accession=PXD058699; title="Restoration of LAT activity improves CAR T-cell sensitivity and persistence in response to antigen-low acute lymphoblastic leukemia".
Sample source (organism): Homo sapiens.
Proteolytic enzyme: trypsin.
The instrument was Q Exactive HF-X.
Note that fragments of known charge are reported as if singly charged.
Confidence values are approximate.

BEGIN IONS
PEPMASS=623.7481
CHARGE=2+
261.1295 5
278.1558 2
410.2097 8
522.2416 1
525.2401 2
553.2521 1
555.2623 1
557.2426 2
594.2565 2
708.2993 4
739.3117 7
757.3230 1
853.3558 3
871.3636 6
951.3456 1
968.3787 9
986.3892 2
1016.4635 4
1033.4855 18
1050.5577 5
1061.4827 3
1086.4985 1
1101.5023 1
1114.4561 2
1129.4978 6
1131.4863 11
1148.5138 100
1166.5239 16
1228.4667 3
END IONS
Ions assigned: 410.2097 y3 | 525.2401 y4 | 278.1558 b2 | 555.2623 b4 | 594.2565 y5-98 | 708.2993 y6-98 | 871.3636 y7-98 | 1033.4855 y8-98 | 261.1295 b2-17 | 739.3117 b6-98 | 853.3558 b7-98 | 968.3787 b8-98
Suggested sequence: DR[+6.0201]YNS[+79.9663]DNDR[+6.0201], 99%
Molecular formula: C32[13C]12H68N17O23P
Theoretical neutral mass: 1245.4814 Da
Error: +0.2 ppm
Bond coverage: 4 of 8
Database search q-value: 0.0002
Source protein: RNA-binding protein 15 (RBM15, Q96T37)
Protein positions: 682-690